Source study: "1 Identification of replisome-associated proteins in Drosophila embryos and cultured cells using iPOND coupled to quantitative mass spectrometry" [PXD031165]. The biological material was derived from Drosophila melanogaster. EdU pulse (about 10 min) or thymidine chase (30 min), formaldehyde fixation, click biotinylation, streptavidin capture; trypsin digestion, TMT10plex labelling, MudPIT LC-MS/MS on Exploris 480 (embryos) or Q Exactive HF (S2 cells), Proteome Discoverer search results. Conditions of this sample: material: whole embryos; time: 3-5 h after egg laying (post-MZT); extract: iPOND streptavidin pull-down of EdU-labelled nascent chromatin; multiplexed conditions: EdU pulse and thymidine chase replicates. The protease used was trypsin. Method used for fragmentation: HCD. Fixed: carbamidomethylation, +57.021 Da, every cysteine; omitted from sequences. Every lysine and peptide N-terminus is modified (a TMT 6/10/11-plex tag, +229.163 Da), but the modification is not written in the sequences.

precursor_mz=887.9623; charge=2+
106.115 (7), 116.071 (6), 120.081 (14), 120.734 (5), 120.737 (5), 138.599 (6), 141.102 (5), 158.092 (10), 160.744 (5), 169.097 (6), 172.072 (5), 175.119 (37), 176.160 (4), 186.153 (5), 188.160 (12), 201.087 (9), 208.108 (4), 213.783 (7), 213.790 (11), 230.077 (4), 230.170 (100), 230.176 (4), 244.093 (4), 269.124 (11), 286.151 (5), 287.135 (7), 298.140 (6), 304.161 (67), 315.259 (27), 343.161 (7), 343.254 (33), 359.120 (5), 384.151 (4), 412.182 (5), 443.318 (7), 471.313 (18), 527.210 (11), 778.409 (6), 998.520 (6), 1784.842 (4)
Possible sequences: {"IQPAENDIFVDER": "probable, 90%"}
Modifications: only the fixed ones | Elemental formula: C75[13C]4H124N19[15N]O26 | Calculated monoisotopic mass: 1773.9100 Da | Matched intensity: 78% | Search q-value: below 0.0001 | Precursor neutral mass: 1773.910 Da
Peak assignments:
106.115 7 ?
116.071 6 ?
120.081 14 imm. F
120.734 5 ?
120.737 5 ?
138.599 6 ?
141.102 5 int. PA-CO
158.092 10 y(1)-NH3
160.744 5 ?
169.097 6 int. PA
172.072 5 ?
175.119 37 y(1)
176.160 4 ?
186.153 5 ?
188.160 12 ?
201.087 9 int. AE
208.108 4 ?
213.783 7 ?
213.790 11 ?
230.077 4 int. ND
230.170 100 cleaved tag
230.176 4 ?
244.093 4 int. EN
269.124 11 ?
286.151 5 y(2)-H2O
287.135 7 y(2)-NH3
298.140 6 int. PAE
304.161 67 y(2)
315.259 27 a(1)
343.161 7 int. NDI
343.254 33 b(1)
359.120 5 int. END
384.151 4 ?
412.182 5 int. PAEN
443.318 7 a(2)
471.313 18 b(2)
527.210 11 int. PAEND
778.409 6 y(6)
998.520 6 ?
1784.842 4 ?